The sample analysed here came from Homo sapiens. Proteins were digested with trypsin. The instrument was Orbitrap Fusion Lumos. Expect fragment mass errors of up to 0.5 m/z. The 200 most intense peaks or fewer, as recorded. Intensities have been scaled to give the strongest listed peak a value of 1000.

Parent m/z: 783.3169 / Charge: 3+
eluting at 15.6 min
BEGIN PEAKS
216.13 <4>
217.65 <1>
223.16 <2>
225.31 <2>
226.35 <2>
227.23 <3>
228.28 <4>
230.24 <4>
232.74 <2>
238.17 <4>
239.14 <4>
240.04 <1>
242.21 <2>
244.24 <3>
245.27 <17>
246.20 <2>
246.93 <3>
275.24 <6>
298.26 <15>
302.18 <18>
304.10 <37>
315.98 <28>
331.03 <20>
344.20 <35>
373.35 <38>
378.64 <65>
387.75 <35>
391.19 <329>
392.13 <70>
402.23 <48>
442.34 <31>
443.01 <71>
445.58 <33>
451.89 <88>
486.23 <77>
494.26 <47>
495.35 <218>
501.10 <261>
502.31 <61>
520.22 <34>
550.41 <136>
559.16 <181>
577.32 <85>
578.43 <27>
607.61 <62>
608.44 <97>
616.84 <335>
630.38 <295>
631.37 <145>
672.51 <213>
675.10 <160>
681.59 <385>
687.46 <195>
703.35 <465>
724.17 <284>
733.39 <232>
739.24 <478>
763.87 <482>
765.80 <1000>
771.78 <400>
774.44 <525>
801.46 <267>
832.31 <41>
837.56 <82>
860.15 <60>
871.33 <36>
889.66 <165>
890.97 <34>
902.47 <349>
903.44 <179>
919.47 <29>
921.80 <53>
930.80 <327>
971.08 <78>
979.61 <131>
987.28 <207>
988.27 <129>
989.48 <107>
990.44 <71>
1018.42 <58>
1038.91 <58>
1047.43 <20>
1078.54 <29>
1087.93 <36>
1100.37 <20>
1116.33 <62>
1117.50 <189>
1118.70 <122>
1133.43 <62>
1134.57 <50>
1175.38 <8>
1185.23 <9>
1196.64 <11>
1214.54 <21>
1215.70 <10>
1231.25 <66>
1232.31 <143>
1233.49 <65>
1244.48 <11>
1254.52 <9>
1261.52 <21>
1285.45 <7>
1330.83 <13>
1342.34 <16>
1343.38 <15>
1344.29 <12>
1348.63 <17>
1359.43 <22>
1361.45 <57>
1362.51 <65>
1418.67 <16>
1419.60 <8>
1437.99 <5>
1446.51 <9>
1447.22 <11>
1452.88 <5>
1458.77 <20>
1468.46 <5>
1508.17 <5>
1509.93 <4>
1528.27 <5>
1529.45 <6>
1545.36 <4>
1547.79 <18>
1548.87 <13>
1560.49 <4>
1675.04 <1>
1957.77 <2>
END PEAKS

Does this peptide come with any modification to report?
Yes, it carries a TMT 6/10/11-plex tag on the N-terminus and phosphorylation on S15.

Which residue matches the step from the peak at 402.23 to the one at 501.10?
Spacing 98.87 -> valine (V), residue mass 99.07.

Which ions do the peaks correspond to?
y2+ = 304.10 | y3+ = 391.19 | y4+ = 520.22 | y5+ = 577.32 | y7+ = 801.46 | y9+ = 987.28 | y9++ = 494.26 | y10+ = 1116.33 | y11+ = 1231.25 | y12+ = 1359.43 | y13++ = 724.17 | y16++ = 860.15 | b2+ = 402.23 | b3+ = 501.10 | b4+ = 630.38 | b5+ = 687.46 | b7+ = 902.47 | b7++ = 451.89 | b8++ = 495.35 | b9+ = 1117.50 | b11+ = 1361.45 | b11++ = 681.59 | b17++ = 979.61 | y7-H3PO4+ = 703.35 | y8-H3PO4+ = 832.31 | y10-H3PO4+ = 1018.42 | y11-H3PO4+ = 1133.43 | y12-H3PO4+ = 1261.52 | y13-H3PO4++ = 675.10 | y14-H3PO4++ = 739.24 | b11-H2O++ = 672.51 | b13-H2O++ = 765.80 | b15-H3PO4++ = 837.56 | b17-H3PO4++ = 930.80 | b19-H2O++ = 1078.54 | b6+ or b13++ = 774.44 | y3+ isotope = 392.13 | y5+ isotope = 578.43 | b4+ isotope = 631.37 | b7+ isotope = 903.44 | y9+ isotope = 988.27 | y11-H3PO4+ isotope = 1134.57

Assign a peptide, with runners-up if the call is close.
[TMT6plex]-GDVEGSQSQDEGEGS[Phospho]GESER
Reliability: very strong, 99%

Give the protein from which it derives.
Structural maintenance of chromosomes protein 3 (SMC3, Q9UQE7), residues 1060 to 1079.